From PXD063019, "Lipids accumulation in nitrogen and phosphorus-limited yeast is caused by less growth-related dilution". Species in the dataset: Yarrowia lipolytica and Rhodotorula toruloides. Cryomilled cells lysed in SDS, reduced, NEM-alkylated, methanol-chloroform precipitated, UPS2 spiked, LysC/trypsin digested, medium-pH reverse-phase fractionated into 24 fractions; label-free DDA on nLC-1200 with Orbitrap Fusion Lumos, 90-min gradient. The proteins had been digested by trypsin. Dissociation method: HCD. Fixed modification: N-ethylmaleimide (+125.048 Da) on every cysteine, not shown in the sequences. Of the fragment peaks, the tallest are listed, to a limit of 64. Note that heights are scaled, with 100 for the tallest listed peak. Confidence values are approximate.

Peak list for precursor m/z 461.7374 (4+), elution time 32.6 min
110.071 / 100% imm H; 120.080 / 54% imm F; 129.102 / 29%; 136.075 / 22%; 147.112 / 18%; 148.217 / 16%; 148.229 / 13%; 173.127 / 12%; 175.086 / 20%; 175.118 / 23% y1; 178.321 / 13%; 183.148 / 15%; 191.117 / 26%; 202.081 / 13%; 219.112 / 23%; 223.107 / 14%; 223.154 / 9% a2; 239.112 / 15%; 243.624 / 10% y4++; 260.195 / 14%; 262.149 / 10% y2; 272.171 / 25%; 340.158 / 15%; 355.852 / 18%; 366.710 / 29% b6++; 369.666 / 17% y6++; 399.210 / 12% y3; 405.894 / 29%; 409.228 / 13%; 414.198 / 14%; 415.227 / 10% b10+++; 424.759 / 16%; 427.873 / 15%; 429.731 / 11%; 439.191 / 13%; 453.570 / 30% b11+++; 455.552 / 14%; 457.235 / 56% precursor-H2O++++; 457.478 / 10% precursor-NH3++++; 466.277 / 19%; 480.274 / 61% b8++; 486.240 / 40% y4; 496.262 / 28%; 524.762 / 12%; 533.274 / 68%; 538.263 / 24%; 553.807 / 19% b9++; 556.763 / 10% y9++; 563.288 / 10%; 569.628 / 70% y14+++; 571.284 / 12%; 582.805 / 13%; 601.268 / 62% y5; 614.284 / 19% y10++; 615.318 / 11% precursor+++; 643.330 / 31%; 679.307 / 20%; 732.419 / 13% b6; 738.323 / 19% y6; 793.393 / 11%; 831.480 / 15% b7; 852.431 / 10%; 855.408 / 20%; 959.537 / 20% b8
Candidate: HLRPLDVQFHDSHSR
How sure: 99%
Modified residues: none; Elemental formula: C80H122N28O23; Monoisotopic mass: 1842.9238 Da; Bond coverage: 11 of 14; From protein: Uncharacterized protein (FGENESH: predicted gene_16.34, A0A0K3CR15); Residues: 10-24; Taxon: Rhodotorula toruloides; Neutral mass: 1842.920 Da; Stretches of unproven order: L2-L5